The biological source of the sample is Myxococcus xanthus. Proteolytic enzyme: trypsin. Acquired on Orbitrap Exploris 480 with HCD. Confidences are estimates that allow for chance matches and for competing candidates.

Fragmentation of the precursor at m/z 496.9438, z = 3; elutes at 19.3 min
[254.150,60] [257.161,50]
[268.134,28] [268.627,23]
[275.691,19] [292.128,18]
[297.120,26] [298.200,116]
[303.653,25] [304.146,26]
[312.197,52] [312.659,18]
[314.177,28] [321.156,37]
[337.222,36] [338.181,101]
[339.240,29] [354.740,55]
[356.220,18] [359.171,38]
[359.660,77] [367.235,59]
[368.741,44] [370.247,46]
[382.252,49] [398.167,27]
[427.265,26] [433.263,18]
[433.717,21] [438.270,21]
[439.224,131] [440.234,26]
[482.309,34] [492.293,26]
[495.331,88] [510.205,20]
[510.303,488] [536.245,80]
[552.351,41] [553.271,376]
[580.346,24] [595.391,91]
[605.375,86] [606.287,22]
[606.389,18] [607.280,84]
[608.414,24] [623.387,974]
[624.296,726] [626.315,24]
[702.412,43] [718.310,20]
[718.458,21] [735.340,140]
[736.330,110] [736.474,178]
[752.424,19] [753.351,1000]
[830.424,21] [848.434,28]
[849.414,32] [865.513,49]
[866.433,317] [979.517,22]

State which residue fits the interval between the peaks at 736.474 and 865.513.
A gap of 129.039 fits glutamate (E), residue mass 129.043.

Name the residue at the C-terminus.
The residue is arginine (R).

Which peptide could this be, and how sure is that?
AGKGPVLLEANTYR, very high, 99%

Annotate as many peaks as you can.
y_6: 753.351
b_7: 623.387
b_6: 510.303
y_4: 553.271
y_7: 866.433
b_8: 736.474
y_6-H2O: 735.340
y_3: 439.224
y_6-NH3: 736.330
y_2: 338.181
a_7: 595.391
b_7-H2O: 605.375
y_5-NH3: 607.280
y_4-NH3: 536.245
int. GPV: 254.150
int. GPVL: 367.235
b_7²⁺: 312.197
b_3: 257.161
b_9: 865.513
b_8²⁺: 368.741
y_2-NH3: 321.156
a_6: 482.309
y_7-NH3: 849.414
b_4: 314.177
y_4-H2O²⁺: 268.134
y_7-H2O: 848.434
b_6-H2O: 492.293
y_5-NH3²⁺: 304.146
y_5-H2O²⁺: 303.653
y_4-NH3²⁺: 268.627
y_8: 979.517
b_8-H2O: 718.458
y_7²⁺: 433.717
b_9²⁺: 433.263
y_5²⁺: 312.659
int. LLE: 356.220

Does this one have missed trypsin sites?
Total missed: 1 (after K3).

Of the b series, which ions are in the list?
b3, b4, b6, b7, b8 and b9.

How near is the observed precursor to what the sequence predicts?
Calculated m/z: 496.9438; error: 0.0 ppm.

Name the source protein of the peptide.
Pyruvate dehydrogenase E1 component subunit alpha (pdhA, A0AAE6FZ56), residues 244 to 257.